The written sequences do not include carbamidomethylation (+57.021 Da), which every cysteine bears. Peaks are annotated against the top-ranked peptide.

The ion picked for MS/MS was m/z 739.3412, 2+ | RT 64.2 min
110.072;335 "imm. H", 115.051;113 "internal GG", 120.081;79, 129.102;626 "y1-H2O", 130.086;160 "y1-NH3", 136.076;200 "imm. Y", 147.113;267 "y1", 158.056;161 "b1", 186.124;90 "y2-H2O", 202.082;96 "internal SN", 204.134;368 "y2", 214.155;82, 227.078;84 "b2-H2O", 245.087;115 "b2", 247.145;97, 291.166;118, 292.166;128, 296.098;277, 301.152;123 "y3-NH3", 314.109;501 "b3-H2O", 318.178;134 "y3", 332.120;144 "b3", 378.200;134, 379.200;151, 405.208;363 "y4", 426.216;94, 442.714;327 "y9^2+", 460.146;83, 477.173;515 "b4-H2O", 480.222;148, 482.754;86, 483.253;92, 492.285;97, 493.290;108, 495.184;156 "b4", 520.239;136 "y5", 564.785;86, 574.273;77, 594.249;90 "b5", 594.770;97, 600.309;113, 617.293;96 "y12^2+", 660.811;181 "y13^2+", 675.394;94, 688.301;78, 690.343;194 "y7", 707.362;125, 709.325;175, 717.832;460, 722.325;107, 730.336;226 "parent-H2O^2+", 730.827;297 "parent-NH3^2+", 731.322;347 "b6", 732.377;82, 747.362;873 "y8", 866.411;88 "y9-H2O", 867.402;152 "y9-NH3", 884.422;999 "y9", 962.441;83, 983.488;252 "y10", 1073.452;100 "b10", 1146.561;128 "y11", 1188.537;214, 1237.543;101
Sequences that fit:
  [Carbamyl]-NSSYVHGGLDSNGK, near certain
PTMs: carbamylation on the N-terminus
Chemical formula: C60H92N20O24
Calculated monoisotopic mass: 1476.6593 Da
Precursor mass error: +5.8 ppm
Share of listed intensity explained: 71%
Bond coverage: 12 of 13
Source protein: Ras GTPase-activating protein-binding protein 1 (G3BP1, Q13283)
Organism: Homo sapiens
Stretches of unproven order: G8-L9

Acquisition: Sampled organism(s): Homo sapiens. Sample details: material: cell line; strain: KURAMOCHI. The enzyme used for digestion was trypsin. Peptides were fragmented with HCD.